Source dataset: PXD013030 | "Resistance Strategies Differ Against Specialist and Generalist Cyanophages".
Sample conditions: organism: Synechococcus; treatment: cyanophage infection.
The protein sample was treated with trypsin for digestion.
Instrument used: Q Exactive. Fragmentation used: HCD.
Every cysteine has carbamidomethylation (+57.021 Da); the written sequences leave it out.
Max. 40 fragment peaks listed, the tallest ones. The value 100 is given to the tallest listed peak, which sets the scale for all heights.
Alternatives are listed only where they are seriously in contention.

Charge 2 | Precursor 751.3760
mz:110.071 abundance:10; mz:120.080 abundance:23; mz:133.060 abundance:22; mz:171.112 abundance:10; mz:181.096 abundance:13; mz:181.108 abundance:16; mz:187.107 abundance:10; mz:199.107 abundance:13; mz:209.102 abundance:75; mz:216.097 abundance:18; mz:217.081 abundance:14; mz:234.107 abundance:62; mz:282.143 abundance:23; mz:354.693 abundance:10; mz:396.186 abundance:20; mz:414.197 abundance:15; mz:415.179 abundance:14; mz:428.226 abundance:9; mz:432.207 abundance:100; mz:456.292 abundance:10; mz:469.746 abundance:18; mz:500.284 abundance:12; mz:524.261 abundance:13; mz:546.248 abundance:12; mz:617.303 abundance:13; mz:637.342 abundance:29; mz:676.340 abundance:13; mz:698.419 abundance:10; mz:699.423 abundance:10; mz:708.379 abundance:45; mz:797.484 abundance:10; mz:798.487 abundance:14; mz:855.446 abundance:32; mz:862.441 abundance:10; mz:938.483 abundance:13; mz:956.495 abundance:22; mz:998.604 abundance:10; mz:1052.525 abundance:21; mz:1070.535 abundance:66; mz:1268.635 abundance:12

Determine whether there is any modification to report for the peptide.
No, none.

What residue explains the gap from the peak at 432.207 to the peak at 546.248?
A difference of 114.041 is observed; it matches asparagine (N), residue mass 114.043.

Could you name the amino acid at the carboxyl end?
The residue is asparagine (N).

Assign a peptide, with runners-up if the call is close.
HAPAFLAFTNPTTN (prob. 0.99)

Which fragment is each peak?
133.060 y1+; 234.107 y2+; 432.207 y4+; 546.248 y5+; 209.102 b2+; 524.261 b5+; 637.342 b6+; 708.379 b7+; 354.693 b7++; 855.446 b8+; 428.226 b8++; 956.495 b9+; 1070.535 b10+; 1268.635 b12+; 216.097 y2-H2O+; 217.081 y2-NH3+; 414.197 y4-H2O+; 415.179 y4-NH3+; 938.483 b9-H2O+; 469.746 b9-H2O++; 1052.525 b10-H2O+; 676.340 b13-H2O++; 181.108 a2+; 171.112 int(PT-CO); 181.096 int(PT-H2O); 199.107 int(PT); 500.284 int(PAFLA); 110.071 H immonium; 120.080 F immonium